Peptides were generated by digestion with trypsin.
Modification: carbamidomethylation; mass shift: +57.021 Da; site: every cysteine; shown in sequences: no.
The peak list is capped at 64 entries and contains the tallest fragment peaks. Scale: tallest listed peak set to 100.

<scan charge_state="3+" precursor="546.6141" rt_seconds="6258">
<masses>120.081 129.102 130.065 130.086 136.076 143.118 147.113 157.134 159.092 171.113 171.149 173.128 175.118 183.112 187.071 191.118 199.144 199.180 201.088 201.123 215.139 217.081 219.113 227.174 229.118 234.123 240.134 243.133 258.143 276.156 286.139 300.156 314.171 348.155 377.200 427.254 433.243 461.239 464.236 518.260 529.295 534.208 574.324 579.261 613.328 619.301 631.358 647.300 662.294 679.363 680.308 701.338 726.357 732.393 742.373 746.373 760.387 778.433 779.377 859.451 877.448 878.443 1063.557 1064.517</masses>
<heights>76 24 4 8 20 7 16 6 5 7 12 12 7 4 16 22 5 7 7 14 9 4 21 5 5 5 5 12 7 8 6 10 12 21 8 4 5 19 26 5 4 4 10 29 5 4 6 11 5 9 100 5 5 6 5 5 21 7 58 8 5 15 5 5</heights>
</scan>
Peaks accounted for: y1 +K at 147.113, y2 +E at 276.156, y3 +T at 377.200, y4 +S at 464.236, y5 +D at 579.261, y6 +T at 680.308, y7 +V at 779.377, y8 +V at 878.443, y10 +GE at 1064.517, b2 +FA at 219.113, b3 +E at 348.155, b4 +L at 461.239, b5 +L at 574.324, b7 +GE at 760.387, b8 +V at 859.451, y1-H2O at 129.102, y1-NH3 at 130.086, y2-H2O at 258.143, y6-H2O at 662.294, b6-H2O at 613.328, b7-H2O at 742.373, a2 at 191.118, a4 at 433.243, a7 at 732.393, internal LG-CO at 143.118, internal LG at 171.113, internal VV-CO at 171.149, internal VT-CO at 173.128, internal VT-H2O at 183.112, internal GE at 187.071, internal VV at 199.144, internal LL-CO at 199.180, internal AE at 201.088, internal VT at 201.123, internal EL-CO at 215.139, internal TD at 217.081, internal LL at 227.174, internal EV at 229.118, internal EL at 243.133, internal GEV at 286.139, internal LGE at 300.156, internal AEL at 314.171, internal AELL at 427.254, imm. F at 120.081
Hits:
1) FAELLGEVVTDSTEK [near certain]
Elemental formula: C72H116N16O27 | Precursor mass error: +0.5 ppm | Bonds covered: 12 of 14 | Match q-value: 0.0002